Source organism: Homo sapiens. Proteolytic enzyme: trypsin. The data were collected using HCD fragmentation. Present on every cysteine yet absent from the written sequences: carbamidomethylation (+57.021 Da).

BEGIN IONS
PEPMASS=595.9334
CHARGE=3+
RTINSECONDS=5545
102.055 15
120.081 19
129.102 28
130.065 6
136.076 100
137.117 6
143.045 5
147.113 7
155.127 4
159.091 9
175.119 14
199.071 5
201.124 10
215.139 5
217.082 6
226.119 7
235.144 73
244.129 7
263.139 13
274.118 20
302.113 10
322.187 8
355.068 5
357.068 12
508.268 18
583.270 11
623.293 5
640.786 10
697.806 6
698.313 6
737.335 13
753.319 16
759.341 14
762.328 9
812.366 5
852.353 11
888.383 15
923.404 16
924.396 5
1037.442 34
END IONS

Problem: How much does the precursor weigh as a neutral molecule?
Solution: Neutral mass: 1784.778 Da; formula: (m/z − 1.00728) × 3.

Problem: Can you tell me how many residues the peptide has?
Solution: 14 amino acid residues.

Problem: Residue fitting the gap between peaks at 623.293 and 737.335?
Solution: Peak-to-peak difference 114.042; matches asparagine (N), residue mass 114.043.

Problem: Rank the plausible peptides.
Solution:
1) YVENN(deam)KNADNDWFR (prob. 90%)
2) YVEN(deam)NKNADNDWFR (prob. 5%)
Positional isomers that this scan does not fully resolve.

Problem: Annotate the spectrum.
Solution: 175.119 y1 | 322.187 y2 | 508.268 y3 | 623.293 y4 | 737.335 y5 | 923.404 y7 | 1037.442 y8 | 583.270 y9^2 | 640.786 y10^2 | 697.806 y11^2 | 762.328 y12^2 | 263.139 b2 | 753.319 y12-H2O^2 | 235.144 a2 | 244.129 internal N(deam)K | 274.118 internal DW-CO | 302.113 internal DW | 102.055 imm. E | 120.081 imm. F | 136.076 imm. Y | 159.091 imm. W | 698.313 y11^2 iso1

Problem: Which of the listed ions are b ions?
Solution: b2.

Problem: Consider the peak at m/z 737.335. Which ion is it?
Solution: The signal at m/z 737.335 is annotated y5: the last 5 residues (NDWFR), charge 1+.

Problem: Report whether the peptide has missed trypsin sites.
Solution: Yes, 1; the enzyme did not cut after K6.

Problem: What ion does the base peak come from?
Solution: m/z 136.076 is labelled imm. Y, which refers to the immonium ion of tyrosine.